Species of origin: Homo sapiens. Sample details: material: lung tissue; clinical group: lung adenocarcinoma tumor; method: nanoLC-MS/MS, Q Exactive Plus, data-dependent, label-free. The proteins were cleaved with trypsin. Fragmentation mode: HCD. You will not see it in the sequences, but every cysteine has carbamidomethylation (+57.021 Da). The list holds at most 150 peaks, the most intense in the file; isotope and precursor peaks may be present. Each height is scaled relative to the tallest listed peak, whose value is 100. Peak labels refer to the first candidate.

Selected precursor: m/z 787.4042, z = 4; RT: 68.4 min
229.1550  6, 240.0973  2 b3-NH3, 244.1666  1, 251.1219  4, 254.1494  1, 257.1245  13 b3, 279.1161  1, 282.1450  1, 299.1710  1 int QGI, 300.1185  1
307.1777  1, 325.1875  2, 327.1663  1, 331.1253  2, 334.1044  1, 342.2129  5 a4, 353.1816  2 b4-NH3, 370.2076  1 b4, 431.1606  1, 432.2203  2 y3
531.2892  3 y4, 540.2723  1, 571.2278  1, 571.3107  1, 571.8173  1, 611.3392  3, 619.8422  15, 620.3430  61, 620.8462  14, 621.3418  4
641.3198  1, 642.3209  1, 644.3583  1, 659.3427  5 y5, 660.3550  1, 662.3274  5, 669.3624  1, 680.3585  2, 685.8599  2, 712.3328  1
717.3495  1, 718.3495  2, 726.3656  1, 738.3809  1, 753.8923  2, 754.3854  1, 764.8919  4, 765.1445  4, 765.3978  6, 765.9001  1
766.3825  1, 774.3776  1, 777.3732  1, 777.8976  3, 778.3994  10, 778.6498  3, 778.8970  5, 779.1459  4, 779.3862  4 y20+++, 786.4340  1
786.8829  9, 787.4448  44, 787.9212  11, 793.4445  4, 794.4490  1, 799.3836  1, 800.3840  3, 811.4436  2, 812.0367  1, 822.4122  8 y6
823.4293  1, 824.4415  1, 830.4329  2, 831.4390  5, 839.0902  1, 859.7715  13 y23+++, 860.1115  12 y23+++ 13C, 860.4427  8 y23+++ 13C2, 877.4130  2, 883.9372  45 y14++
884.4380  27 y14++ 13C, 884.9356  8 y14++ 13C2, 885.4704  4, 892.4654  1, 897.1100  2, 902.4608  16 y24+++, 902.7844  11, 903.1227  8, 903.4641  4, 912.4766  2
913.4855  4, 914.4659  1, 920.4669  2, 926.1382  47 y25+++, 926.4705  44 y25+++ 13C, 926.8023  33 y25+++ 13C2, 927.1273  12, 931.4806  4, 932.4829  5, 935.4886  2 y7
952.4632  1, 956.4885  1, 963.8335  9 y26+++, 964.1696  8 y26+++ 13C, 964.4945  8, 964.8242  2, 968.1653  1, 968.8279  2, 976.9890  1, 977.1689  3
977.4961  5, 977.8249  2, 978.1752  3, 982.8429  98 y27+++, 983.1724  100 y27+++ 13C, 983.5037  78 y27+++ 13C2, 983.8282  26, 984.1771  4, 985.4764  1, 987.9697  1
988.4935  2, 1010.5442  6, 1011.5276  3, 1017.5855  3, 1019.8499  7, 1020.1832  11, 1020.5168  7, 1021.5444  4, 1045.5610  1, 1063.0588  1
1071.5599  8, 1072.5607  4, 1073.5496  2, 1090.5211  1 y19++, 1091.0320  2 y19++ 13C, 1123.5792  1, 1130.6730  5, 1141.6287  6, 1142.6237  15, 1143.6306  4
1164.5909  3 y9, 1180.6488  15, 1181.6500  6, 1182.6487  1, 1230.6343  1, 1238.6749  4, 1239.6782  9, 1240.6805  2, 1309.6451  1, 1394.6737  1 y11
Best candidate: AQGIAQGAIRGAVADTRDTEQTLYQVQER selected as M+1
ID confidence: moderate
Next best: AQGIAQ[Deamidated]GAIRGAVADTRDTEQTLYQVQER [very low]
Protein's organism: Homo sapiens